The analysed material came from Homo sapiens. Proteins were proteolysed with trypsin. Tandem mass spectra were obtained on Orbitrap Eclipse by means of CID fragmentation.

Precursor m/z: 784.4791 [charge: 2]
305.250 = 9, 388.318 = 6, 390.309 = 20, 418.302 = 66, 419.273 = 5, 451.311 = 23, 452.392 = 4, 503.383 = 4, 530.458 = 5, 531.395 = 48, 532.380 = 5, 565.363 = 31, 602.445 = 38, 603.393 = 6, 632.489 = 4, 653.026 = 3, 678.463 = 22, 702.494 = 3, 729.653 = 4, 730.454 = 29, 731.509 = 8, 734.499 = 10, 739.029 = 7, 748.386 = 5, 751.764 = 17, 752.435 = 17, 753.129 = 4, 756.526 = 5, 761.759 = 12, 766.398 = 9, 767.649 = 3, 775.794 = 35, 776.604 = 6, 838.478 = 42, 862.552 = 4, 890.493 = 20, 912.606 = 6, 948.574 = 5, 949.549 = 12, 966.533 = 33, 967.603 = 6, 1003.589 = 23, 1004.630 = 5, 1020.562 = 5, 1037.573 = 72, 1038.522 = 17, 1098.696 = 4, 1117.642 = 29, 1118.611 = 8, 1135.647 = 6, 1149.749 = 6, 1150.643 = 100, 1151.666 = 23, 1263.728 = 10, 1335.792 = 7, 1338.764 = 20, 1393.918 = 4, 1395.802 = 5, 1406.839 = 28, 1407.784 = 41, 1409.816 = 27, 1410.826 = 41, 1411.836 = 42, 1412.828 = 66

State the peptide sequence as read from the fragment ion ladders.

A neutral mass of 1566.944 Da follows from the precursor at m/z 784.4791 with charge 2+.

Reading from the C-terminal end, the y series starts at water plus a proton (19.018):
y1 451.311: +432.293 = K(+304.21)
y2 565.363: +114.052 = N
y3 678.463: +113.100 = L/I
y4 838.478: +160.015 = C(+57.02)
y5 966.533: +128.055 = Q
y6 1037.573: +71.040 = A
y7 1150.643: +113.070 = L/I
Final y -> MH+: 417.31 = L/I with the terminal +304.21

The b ions, taken from the N-terminus, build up from a proton (1.007):
b1 418.302: +417.295 = L/I with the terminal +304.21
b2 531.395: +113.093 = L/I
b 1003.589: +472.194 = a gap that this step does not resolve
b 1117.642: +114.053 = N
Difference between MH+ less water and the last b ion: 432.30 = K(+304.21)

The matched sequence, (tmtpro)-IIAQC(cam)LNK(tmtpro), has a theoretical mass of 1566.941 Da. Caveat: nothing in these steps tells L from I.

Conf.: 0.99
Labelled peaks: y1+ 451.311, y2+ 565.363, y3+ 678.463, y4+ 838.478, y5+ 966.533, y6+ 1037.573, y7+ 1150.643, b1+ 418.302, b2+ 531.395, b4+ 730.454, b5+ 890.493, b6+ 1003.589, b7+ 1117.642, y6-NH3+ 1020.562, a1+ 390.309, a2+ 503.383